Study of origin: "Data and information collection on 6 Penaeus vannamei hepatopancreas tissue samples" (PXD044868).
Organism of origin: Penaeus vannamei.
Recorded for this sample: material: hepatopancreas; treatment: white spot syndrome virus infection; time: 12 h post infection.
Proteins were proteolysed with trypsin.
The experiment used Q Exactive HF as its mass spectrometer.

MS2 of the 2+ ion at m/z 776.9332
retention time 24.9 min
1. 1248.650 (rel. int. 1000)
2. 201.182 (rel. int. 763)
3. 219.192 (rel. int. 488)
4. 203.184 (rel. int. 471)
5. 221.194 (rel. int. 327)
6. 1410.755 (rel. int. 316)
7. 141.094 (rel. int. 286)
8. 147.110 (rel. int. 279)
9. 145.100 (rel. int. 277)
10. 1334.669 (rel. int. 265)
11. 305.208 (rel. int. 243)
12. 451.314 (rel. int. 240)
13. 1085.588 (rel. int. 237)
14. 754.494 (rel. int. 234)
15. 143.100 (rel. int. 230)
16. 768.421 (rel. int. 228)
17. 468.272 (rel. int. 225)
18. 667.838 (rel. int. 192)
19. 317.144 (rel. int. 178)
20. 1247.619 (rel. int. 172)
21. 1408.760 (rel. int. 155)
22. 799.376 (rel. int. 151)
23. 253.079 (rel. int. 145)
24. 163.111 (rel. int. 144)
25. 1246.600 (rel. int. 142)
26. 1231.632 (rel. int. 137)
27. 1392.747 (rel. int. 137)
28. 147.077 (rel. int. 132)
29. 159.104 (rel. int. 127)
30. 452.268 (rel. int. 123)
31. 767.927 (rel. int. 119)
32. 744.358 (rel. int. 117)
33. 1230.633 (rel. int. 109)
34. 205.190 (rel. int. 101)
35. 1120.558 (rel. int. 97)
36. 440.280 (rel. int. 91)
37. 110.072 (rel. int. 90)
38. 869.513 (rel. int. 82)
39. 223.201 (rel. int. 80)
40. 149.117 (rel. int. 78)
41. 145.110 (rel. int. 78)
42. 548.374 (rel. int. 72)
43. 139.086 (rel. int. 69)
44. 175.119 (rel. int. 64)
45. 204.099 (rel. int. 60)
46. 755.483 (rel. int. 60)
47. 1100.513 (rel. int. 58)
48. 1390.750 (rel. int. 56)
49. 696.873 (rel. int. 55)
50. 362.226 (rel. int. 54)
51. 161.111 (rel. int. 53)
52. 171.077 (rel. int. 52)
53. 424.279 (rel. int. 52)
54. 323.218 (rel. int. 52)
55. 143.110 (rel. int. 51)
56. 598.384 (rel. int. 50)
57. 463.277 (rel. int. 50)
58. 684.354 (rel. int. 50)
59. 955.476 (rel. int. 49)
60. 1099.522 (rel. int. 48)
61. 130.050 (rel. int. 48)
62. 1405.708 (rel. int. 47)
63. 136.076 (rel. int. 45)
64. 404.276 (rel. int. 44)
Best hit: (itraq8)-YSEDRFK(itraq8), probability 0.99
Molecular formula: C56[13C]14H109N17[15N]2O20
Precursor error: +0.8 ppm
Bonds covered: 5 of 6
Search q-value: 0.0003
Neutral mass: 1551.852 Da
Marked peaks: 136.076 (immonium Y) | 440.280 (a1) | 451.314 (y1) | 468.272 (b1) | 598.384 (y2) | 684.354 (b3) | 754.494 (y3) | 767.927 (precursor-H2O^2) | 768.421 (precursor-NH3^2) | 799.376 (b4) | 869.513 (y4) | 955.476 (b5) | 1085.588 (y6)